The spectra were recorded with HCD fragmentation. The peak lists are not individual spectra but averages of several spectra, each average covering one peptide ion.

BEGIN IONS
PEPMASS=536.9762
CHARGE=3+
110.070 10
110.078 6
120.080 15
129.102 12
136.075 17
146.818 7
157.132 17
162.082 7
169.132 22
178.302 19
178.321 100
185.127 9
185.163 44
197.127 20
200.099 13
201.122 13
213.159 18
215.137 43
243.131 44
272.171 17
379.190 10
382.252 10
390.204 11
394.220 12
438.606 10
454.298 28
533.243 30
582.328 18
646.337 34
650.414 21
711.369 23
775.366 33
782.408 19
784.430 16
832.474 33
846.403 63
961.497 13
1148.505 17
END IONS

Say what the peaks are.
{"272.171": "y2 +PR", "533.243": "y4 +NM(+15.99)", "646.337": "y5 +L", "775.366": "y6 +E", "846.403": "y7 +A", "213.159": "b2 +VI", "454.298": "b5 +VAA", "650.414": "b7 +PV", "582.328": "y5-CH4SO", "711.369": "y6-CH4SO", "379.190": "y6-H2O++", "782.408": "y7-CH4SO", "185.163": "a2"}

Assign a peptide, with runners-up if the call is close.
#1 VIVAAPVIAELNM(+15.99)PR - 99%

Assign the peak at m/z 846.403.
What appears at m/z 846.403 is y7, namely the last 7 residues (AELNMPR), charge 1+.